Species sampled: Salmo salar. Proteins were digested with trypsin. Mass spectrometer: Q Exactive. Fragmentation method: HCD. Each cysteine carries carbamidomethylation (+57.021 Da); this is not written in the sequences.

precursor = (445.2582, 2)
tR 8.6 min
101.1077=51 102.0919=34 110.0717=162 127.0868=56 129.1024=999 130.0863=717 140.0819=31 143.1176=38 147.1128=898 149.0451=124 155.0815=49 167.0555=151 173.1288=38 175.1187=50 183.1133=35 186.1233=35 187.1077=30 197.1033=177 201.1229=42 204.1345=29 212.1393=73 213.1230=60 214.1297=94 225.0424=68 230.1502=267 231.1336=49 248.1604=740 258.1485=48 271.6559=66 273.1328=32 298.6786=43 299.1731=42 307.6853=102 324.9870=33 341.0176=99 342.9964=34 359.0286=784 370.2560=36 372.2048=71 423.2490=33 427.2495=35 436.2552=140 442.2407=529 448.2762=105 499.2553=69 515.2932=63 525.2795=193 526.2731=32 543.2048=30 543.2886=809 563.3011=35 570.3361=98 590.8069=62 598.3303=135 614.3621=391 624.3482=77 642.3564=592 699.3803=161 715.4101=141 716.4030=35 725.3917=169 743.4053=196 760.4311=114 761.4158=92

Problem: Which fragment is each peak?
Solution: 101.1077 is imm K | 129.1024 is y1-H2O | 130.0863 is y1-NH3 | 147.1128 is y1 | 173.1288 is int. TV-CO | 183.1133 is int. TV-H2O | 197.1033 is b2-NH3 | 201.1229 is int. TV | 214.1297 is b2 | 230.1502 is y2-H2O | 231.1336 is y2-NH3 | 248.1604 is y2 | 372.2048 is b7++ | 436.2552 is precursor-H2O++ | 442.2407 is b4 | 448.2762 is y4 | 515.2932 is a5 | 525.2795 is b5-H2O | 543.2886 is b5 | 563.3011 is y5 | 614.3621 is a6 | 624.3482 is b6-H2O | 642.3564 is b6 | 715.4101 is a7 | 725.3917 is b7-H2O | 743.4053 is b7

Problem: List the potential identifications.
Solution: {"GRIDTVTK": "99%"}

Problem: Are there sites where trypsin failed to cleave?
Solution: 1 in total, after R2.

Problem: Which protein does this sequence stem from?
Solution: Alpha-2-macroglobulin (LOC106612537, A0ABM3FAY5), residues 919 to 926; number of other genes with the same peptide: 1.

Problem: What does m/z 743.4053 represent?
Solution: The identity of the m/z 743.4053 peak is b7: the first 7 residues (GRIDTVT), charge 1+.

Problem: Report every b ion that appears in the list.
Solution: b2, b4, b5, b6 and b7.